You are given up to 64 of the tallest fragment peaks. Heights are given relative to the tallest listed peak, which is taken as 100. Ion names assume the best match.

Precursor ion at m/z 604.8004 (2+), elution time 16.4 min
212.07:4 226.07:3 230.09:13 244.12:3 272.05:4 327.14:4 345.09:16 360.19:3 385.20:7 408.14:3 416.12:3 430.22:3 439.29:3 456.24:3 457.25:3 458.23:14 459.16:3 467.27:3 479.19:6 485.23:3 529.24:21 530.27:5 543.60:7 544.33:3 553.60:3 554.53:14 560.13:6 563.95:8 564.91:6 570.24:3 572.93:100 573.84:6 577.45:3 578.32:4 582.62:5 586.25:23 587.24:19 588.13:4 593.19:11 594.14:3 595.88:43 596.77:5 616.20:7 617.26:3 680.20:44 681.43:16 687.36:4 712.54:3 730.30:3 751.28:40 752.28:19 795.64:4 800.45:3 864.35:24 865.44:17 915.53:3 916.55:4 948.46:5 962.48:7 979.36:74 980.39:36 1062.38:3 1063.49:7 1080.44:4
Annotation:
  408.14 y3
  479.19 y4
  593.19 y5
  680.20 y6
  751.28 y7
  864.35 y8
  979.36 y9
  554.53 y10^2
  230.09 b2
  345.09 b3
  458.23 b4
  529.24 b5
  616.20 b6
  730.30 b7
  948.46 b9
  1062.38 b10
  244.12 y2-NH3
  212.07 b2-H2O
  327.14 b3-H2O
  430.22 a4
  595.88 precursor-H2O^2
  459.16 b4 isotope
  530.27 b5 isotope
  594.14 y5 isotope
  617.26 b6 isotope
  752.28 y7 isotope
  865.44 y8 isotope
  980.39 y9 isotope
Possible sequences:
#1 TKDLASNAM[+15.9949]NK [0.99]
Mods: oxidation on M9
Monoisotopic mass: 1207.5867 Da
Precursor error: -0.4 ppm
Share of listed intensity explained: 60%
Cleavages seen: 10 of 10
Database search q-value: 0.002
Observed mass: 1207.586 Da
Stretches of unproven order: none

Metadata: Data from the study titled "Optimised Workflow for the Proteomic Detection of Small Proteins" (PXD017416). The sample: organism: Bacillus subtilis; strain: 168 trp+; material: cells; extract: Arg-C digest; method: LTQ Orbitrap Elite, CID. Spectra were acquired by CID fragmentation. MS2 resolution: low (0.5 m/z tolerance).